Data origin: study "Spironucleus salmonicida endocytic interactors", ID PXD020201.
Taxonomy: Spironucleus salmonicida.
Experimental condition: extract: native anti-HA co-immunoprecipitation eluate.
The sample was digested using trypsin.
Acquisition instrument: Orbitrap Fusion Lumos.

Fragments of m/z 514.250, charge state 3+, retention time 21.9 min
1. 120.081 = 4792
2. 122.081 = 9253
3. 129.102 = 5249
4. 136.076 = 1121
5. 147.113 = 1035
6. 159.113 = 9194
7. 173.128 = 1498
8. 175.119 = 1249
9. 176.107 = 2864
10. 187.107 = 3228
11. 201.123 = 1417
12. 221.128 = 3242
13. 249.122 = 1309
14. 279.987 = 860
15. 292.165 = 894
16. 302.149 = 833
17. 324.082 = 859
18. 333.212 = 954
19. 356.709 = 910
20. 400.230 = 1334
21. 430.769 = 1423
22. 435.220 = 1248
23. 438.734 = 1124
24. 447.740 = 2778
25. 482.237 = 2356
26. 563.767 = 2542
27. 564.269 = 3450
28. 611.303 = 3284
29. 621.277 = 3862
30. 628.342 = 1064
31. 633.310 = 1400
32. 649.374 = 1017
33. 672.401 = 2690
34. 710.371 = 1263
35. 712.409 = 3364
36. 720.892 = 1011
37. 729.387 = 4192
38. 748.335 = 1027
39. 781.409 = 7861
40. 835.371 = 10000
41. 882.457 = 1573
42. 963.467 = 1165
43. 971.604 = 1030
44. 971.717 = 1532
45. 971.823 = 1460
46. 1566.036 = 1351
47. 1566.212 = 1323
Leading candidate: SVIDYKSDSNWAR
Estimated probability: 0.99
Theoretical neutral mass: 1539.7318 Da
Bond coverage: 8 of 12
Protein: Uncharacterized protein (SS50377_15364, V6LVC1)
Species: Spironucleus salmonicida
Peak annotations: 835.371 y7, 159.113 a2, 621.277 y10++, 564.269 y9++ 13C, 187.107 b2, 563.767 y9++, 482.237 y8++, 633.310 y5, 175.119 y1, 963.467 y8, 136.076 imm. Y, 748.335 y6